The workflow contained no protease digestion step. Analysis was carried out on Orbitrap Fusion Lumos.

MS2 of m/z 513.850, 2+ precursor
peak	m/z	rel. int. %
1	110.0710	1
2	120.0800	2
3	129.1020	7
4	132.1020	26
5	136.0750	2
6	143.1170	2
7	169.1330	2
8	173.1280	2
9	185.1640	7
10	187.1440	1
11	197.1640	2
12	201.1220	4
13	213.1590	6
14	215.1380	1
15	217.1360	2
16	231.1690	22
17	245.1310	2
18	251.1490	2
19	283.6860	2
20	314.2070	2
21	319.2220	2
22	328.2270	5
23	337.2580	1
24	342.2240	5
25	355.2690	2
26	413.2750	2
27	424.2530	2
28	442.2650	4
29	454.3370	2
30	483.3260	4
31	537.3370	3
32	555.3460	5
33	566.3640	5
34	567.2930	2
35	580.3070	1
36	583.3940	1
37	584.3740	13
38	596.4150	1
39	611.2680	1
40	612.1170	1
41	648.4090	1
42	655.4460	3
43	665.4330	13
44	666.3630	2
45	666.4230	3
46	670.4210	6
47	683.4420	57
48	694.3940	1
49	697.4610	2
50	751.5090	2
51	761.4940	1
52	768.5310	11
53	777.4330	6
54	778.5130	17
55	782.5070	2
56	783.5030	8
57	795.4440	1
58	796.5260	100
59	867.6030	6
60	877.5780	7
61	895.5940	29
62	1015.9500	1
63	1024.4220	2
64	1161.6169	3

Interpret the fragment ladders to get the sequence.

Since the precursor at m/z 513.850 has charge 2+, its neutral mass is 1025.685 Da.

The b series is read from the N-terminus and starts from a proton (1.007):
b ion 355.2690: +354.2617 = a gap (residues unknown)
b ion 483.3260: +128.0570 = Q
b ion 584.3740: +101.0480 = T
b ion 683.4420: +99.0680 = V
b ion 796.5260: +113.0840 = L/I
b ion 895.5940: +99.0680 = V
End of the b ladder to MH+ - H2O: 113.09 = L/I

That gives [354.2617]QTVLVL; these steps do not settle the rest. Read L as L or I.

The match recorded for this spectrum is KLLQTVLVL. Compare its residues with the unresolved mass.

The gap of 354.2617 is KLL, calculated 354.263.
The peptide's calculated mass is 1025.685 Da.

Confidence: firm, 99%
Explained peaks:
132.10  y1
173.13  internal-TV-CO
201.12  internal-TV
213.16  y2-H2O
231.17  y2
283.69  b5-H2O++
314.21  internal-TVL
337.26  b3-H2O
342.22  b6++
355.27  b3
413.28  internal-TVLV
442.27  internal-LQTV
483.33  b4
566.36  b5-H2O
584.37  b5
655.45  a6
665.43  b6-H2O
683.44  b6
768.53  a7
778.51  b7-H2O
796.53  b7
867.60  a8
877.58  b8-H2O
895.59  b8